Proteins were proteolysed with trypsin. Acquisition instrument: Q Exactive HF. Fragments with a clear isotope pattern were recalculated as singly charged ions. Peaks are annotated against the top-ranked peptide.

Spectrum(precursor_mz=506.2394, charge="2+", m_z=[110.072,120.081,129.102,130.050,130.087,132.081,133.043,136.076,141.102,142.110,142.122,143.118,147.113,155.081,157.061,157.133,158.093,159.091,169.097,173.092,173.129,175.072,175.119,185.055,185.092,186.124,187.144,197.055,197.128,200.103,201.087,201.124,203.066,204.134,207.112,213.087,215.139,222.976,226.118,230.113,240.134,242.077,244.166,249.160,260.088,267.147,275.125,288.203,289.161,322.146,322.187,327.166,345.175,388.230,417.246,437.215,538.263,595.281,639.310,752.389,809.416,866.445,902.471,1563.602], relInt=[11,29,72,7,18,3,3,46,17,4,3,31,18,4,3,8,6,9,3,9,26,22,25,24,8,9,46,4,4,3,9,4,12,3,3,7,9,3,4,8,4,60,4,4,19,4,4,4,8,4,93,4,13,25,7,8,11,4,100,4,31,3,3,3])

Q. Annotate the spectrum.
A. 639.310 y5 | 322.187 y2 | 242.077 b3-H2O | 187.144 internal IT-CO | 809.416 y7 | 120.081 imm. F | 175.119 y1 | 185.055 b2-H2O | 175.072 a2 | 260.088 b3 | 203.066 b2 | 538.263 y4 | 215.139 internal IT | 437.215 y3 | 158.093 y1-NH3 | 752.389 y6 | 197.128 internal IT-H2O

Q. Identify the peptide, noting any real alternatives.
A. DSGITTDFR (very high, 99%)

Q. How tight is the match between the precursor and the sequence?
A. The calculated m/z comes out at 506.2407, for an error of -2.6 ppm.

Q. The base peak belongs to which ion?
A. Peak at m/z 639.310, assigned y5: the last 5 residues (TTDFR), charge 1+.